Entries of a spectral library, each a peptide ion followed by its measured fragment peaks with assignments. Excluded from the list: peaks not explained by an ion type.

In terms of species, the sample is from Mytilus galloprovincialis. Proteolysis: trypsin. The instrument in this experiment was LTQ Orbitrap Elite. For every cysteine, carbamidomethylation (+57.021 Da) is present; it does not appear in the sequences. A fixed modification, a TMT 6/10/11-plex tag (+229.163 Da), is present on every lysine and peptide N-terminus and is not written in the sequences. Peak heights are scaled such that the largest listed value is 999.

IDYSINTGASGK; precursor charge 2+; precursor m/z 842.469
136.076|36 (immonium Y)
216.097|22 (internal-GAS)
230.170|999 (cleaved tag)
315.259|219 (a1)
343.253|176 (b1)
348.118|15 (internal-DYS-18)
366.129|31 (internal-DYS)
376.275|90 (y1)
433.296|91 (y2)
458.281|561 (b2)
520.328|98 (y3)
591.365|51 (y4)
593.349|97 (a3)
621.344|154 (b3)
648.388|136 (y5)
680.380|131 (a4)
690.365|51 (b4-18)
708.375|342 (b4)
749.434|112 (y6)
793.465|72 (a5)
821.458|91 (b5)
845.468|22 (y7-18)
846.450|22 (y7-17)
863.477|122 (y7)
907.502|25 (a6)
935.500|103 (b6)
976.559|56 (y8)
1036.548|30 (b7)
1063.592|44 (y9)
1093.573|34 (b8)
1164.599|18 (b9)
1226.655|35 (y10)
1341.677|32 (y11)
Chance of being right: 0.99